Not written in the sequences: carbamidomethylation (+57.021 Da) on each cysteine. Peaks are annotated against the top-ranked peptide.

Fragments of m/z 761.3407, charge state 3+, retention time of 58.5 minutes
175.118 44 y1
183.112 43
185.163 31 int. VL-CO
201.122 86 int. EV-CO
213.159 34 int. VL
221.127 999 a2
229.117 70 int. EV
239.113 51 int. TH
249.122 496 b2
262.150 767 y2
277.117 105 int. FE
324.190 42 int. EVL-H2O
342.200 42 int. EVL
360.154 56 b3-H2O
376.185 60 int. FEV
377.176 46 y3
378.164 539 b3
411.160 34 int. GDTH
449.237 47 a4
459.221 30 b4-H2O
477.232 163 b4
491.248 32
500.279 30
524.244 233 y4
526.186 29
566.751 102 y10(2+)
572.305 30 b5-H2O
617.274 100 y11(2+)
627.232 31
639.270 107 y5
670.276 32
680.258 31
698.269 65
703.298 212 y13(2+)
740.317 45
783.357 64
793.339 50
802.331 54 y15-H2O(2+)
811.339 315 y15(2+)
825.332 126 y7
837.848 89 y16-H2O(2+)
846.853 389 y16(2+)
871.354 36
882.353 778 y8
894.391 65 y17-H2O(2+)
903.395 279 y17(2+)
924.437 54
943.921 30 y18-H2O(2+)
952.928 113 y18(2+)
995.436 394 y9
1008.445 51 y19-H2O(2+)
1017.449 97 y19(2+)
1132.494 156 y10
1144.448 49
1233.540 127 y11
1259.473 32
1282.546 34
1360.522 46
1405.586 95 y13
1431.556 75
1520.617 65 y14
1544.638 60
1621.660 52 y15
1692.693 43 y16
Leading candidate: TFEVLATN(+0.98)GDTHLGGEDFDSR (0.99)
Mods: deamidation on N8
Molecular formula: C97H144N26O38
Theoretical neutral mass: 2281.0135 Da
Explained intensity: 90%
Bonds covered: 17 of 20
Precursor neutral mass: 2281.000 Da
Residues whose order the peaks leave open: T1-F2, G9-D10, G15-E16

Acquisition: Proteins were proteolysed with trypsin. Fragment spectra were generated by HCD and measured on Orbitrap Fusion Lumos.